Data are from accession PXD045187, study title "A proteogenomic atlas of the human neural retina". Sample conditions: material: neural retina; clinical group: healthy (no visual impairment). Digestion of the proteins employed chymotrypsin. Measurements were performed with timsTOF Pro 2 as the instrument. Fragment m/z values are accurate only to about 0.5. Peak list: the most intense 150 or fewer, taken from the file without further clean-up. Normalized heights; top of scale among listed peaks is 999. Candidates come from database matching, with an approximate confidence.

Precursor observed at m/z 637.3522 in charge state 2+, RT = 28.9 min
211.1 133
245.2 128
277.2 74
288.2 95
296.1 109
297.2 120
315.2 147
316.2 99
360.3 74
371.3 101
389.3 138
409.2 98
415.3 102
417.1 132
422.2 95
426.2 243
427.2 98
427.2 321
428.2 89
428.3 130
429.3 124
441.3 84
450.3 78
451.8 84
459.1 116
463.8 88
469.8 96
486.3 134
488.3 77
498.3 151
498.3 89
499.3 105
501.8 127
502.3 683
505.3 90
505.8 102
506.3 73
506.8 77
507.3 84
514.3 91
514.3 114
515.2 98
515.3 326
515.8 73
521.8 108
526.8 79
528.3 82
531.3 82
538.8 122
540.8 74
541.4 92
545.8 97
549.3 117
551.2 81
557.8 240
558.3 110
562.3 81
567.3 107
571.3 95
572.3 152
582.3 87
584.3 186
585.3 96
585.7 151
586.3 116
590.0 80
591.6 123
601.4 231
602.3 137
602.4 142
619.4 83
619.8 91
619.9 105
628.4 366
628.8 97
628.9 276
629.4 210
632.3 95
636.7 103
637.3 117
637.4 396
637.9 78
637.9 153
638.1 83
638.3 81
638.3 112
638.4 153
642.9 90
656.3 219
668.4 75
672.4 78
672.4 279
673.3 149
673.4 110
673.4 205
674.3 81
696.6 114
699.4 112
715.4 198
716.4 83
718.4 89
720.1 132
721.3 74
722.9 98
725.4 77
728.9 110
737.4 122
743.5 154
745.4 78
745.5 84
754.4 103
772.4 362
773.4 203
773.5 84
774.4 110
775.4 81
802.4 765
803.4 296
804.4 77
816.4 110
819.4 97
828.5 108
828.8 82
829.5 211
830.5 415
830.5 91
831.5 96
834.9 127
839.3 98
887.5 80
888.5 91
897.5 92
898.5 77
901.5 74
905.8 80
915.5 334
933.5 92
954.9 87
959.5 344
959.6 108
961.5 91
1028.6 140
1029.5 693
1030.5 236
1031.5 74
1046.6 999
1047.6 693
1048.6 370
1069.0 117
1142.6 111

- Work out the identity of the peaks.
  245.2 [y2 +IL]; 502.3 [y4 +KE]; 601.4 [y5 +V]; 672.4 [y6 +A]; 743.5 [y7 +A]; 830.5 [y8 +S]; 959.5 [y9 +E]; 1046.6 [y10 +S]; 315.2 [b3 +NLS]; 531.3 [b5 +ES]; 772.4 [b8 +AAV]; 1029.5 [b10 +KE]; 515.3 [b10^2+]; 1142.6 [b11 +I]; 725.4 [y7-H2O]; 211.1 [b2-NH3]; 297.2 [b3-H2O]; 426.2 [b4-H2O]; 427.2 [b4-NH3]; 514.3 [b5-NH3]; 656.3 [b7-NH3]; 754.4 [b8-H2O]; 628.4 [precursor-H2O^2+]; 428.2 [b4-NH3 13C]; 773.4 [b8 13C]; 1030.5 [b10 13C]; 1047.6 [y10 13C]

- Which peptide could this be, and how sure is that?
  NLSESAAVKEIL - 0.99

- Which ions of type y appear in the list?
  y2, y4, y5, y6, y7, y8, y9 and y10.

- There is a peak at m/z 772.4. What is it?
  The m/z 772.4 peak is b8, meaning the first 8 residues (NLSESAAV), charge 1+.